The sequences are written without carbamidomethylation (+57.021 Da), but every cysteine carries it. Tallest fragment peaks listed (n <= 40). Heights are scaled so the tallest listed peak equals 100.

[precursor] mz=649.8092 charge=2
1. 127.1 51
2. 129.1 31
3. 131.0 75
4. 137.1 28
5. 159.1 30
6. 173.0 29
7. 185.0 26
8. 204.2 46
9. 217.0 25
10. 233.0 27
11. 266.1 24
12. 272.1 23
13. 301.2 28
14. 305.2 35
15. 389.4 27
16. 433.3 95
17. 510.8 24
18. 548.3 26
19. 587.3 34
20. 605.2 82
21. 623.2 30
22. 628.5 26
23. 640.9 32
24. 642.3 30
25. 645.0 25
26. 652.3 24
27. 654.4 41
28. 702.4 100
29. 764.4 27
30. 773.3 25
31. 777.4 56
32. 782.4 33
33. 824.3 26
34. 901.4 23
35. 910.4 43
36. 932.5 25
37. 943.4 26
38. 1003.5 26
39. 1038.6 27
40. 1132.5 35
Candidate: MEQQQLEEQK(+8)
Posterior probability: 65%
Could also be: something unlisted (35%)
Neutral mass: 1297.604 Da
Fragment matches: 137.1 (y(1)-H2O) | 233.0 (a(2)) | 266.1 (y(2)-NH3) | 389.4 (b(3)) | 510.8 (y(8)-H2O++) | 640.9 (prec-H2O++) | 654.4 (y(5)) | 764.4 (y(6)-H2O) | 782.4 (y(6)) | 910.4 (y(7)) | 1038.6 (y(8))

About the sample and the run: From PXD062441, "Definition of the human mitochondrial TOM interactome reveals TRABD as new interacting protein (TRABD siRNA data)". organism=Homo sapiens. The sample: strain: HEK293 Flp-In T-REx; material: whole cell lysate; medium: SILAC DMEM high glucose with 10% dialyzed FBS; time: 72 h after siRNA transfection; silac mix: TRABD siRNA versus non-targeting siRNA. Enzymatic digestion was performed using trypsin. Fragmentation by HCD; spectra measured on Orbitrap Ascend. Fragment tolerance: 0.5 m/z.